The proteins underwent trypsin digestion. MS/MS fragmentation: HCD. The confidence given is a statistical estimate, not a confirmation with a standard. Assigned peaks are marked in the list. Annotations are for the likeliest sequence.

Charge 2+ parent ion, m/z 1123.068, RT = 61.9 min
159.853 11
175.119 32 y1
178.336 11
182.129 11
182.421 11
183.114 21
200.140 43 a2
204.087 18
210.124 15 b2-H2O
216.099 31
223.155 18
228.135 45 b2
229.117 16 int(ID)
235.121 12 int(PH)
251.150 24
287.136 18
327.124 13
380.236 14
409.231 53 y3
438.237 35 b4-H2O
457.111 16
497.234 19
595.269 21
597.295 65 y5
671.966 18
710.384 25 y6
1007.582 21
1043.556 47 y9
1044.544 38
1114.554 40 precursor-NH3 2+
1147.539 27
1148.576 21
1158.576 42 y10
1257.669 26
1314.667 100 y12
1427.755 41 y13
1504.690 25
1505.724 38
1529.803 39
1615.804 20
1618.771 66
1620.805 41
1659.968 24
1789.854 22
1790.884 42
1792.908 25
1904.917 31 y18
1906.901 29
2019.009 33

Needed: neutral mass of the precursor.
From (m/z − 1.00728) × 2 we get 2244.121 Da.

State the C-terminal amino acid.
Arginine (R).

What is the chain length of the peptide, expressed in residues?
Its length is 21 residues.

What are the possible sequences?
* QVIDSSSTLGVDSFVIGMPHR (0.99)

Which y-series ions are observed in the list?
y1, y3, y5, y6, y9, y10, y12, y13 and y18.